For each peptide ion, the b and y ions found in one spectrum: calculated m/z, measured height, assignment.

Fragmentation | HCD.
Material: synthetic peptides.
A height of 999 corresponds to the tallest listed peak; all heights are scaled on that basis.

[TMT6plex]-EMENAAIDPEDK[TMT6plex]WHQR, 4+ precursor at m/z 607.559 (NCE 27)
175.119	20	y1+
303.178	20	y2+
359.213	30	b1+
440.236	20	y3+
442.237	370	y8+++
480.579	70	y9+++
490.253	100	b2+
492.290	100	y5++
518.274	70	y10+++
541.953	40	y11+++
549.804	30	y6++
565.632	10	y12+++
614.325	30	y7++
619.296	120	b3+
662.852	999	y8++
720.365	480	y9++
733.339	290	b4+
776.907	410	y10++
804.376	180	b5+
812.426	180	y11++
847.944	30	y12++
875.413	180	b6+
1103.524	20	b8+

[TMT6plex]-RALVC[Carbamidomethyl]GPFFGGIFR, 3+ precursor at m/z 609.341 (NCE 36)
175.119	340	y1+
193.639	60	b1++
218.139	20	y3++
229.158	50	b2++
285.700	90	b3++
322.187	50	y2+
335.234	60	b4++
386.271	20	b1+
415.249	180	b5++
435.271	20	y3+
443.760	290	b6++
457.308	10	b2+
470.756	90	y8++
492.293	300	y4+
499.266	10	y9++
549.314	579	y5+
565.821	320	b8++
570.393	60	b3+
639.355	100	b9++
667.866	130	b10++
669.461	80	b4+
696.383	999	y6+
752.918	110	b12++
826.453	70	b13++
829.492	30	b5+
843.451	330	y7+
886.513	210	b6+
940.504	270	y8+
997.525	270	y9+
1130.634	50	b8+
1157.556	140	y10+
1256.625	20	y11+
1369.708	20	y12+
1391.745	50	b11+
1440.746	10	y13+

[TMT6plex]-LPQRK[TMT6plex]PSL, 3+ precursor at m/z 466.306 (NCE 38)
132.102	40	y1+
219.134	110	y2+
316.187	330	y3+
343.254	999	b1+
362.737	290	b4++
415.276	40	y5++
440.307	30	b2+
479.306	20	y6++
527.832	769	y7++
541.366	20	b5++
568.366	90	b3+
673.445	110	y4+
724.467	50	b4+
1054.657	30	y7+

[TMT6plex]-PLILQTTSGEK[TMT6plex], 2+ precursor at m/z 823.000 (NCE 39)
327.223	50	b1+
376.276	400	y1+
440.307	999	b2+
505.318	70	y2+
553.391	779	b3+
562.340	160	y3+
649.372	180	y4+
666.475	310	b4+
750.419	160	y5+
794.534	190	b5+
851.467	190	y6+
895.581	50	b6+
979.526	130	y7+
996.629	30	b7+
1083.661	20	b8+
1092.610	170	y8+
1205.694	50	y9+
1269.725	30	b10+
1318.778	10	y10+

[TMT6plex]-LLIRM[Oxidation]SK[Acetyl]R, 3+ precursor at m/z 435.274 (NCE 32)
175.119	320	y1+
216.632	10	y3++
343.254	320	b1+
345.224	310	y2+
363.265	360	b4++
432.257	430	y3+
436.783	30	b5++
456.338	999	b2+
480.299	80	b6++
481.284	40	y7++
565.352	110	b7++
569.422	250	b3+
579.292	130	y4+

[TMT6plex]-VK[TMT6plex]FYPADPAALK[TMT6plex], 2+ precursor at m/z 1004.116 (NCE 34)
329.239	140	b1+
376.276	509	y1+
489.360	210	y2+
560.397	160	y3+
582.863	10	b6++
631.434	40	y4+
640.376	220	b7++
686.497	360	b2+
688.903	20	b8++
724.421	50	b9++
728.487	999	y5+
759.940	30	b10++
833.565	340	b3+
840.000	50	y11++
843.514	50	y6+
914.551	20	y7+
996.628	340	b4+
1011.604	170	y8+
1164.718	50	b6+
1174.667	70	y9+
1279.745	699	b7+
1321.735	30	y10+
1447.835	50	b9+
1518.872	30	b10+
1631.956	20	b11+

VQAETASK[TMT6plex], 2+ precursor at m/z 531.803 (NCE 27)
228.134	839	b2+
299.171	270	b3+
376.276	180	y1+
428.214	120	b4+
463.308	500	y2+
482.269	70	y7++
534.345	420	y3+
635.393	480	y4+
764.435	310	y5+
835.472	999	y6+

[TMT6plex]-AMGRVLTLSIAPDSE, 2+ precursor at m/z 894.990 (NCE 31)
148.060	40	y1+
235.092	90	y2+
301.207	90	b1+
350.119	40	y3+
432.248	20	b2+
447.172	879	y4+
479.789	30	b7++
518.209	330	y5+
536.331	80	b8++
579.847	290	b9++
636.389	400	b10++
645.370	20	b4+
671.908	999	b11++
718.325	20	y7+
720.434	30	b12++
744.439	20	b5+
777.947	899	b13++
821.463	230	b14++
857.523	40	b6+
958.571	30	b7+
1071.655	50	b8+
1158.687	60	b9+
1271.771	140	b10+
1342.808	330	b11+

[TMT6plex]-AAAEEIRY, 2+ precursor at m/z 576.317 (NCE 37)
182.081	60	y1+
301.207	160	b1+
338.182	50	y2+
372.244	140	b2+
443.282	230	b3+
451.266	470	y3+
485.780	150	b7++
572.324	579	b4+
580.309	110	y4+
701.367	999	b5+
709.352	20	y5+
780.389	70	y6+
814.451	140	b6+
851.426	140	y7+

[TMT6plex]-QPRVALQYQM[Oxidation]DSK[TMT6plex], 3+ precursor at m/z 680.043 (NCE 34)
306.195	150	b3++
358.229	450	b1+
376.276	250	y1+
391.248	100	b5++
447.790	100	b6++
463.308	999	y2+
511.819	599	b7++
578.335	450	y3+
593.351	300	b8++
657.380	599	b9++
725.370	150	y4+
788.411	100	b11++
840.951	100	y12++
894.572	50	b6+
1022.631	100	b7+

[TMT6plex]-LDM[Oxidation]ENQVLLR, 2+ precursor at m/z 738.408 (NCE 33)
175.119	889	y1+
288.203	80	y2+
343.254	460	b1+
401.287	110	y3+
458.281	999	b2+
500.355	80	y4+
605.317	80	b3+
628.414	70	y5+
734.359	80	b4+
742.457	310	y6+
848.402	50	b5+
871.500	140	y7+
976.461	140	b6+
1018.535	110	y8+
1075.529	90	b7+
1133.562	50	y9+
1188.613	50	b8+
1301.697	40	b9+

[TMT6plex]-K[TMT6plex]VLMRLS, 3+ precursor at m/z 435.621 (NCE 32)
106.050	172	y1+
219.134	125	y2+
294.218	281	b1++
343.752	312	b2++
375.235	31	y3+
400.294	999	b3++
465.814	671	b4++
506.276	94	y4+
543.865	47	b5++
587.428	31	b1+
619.360	187	y5+
718.428	187	y6+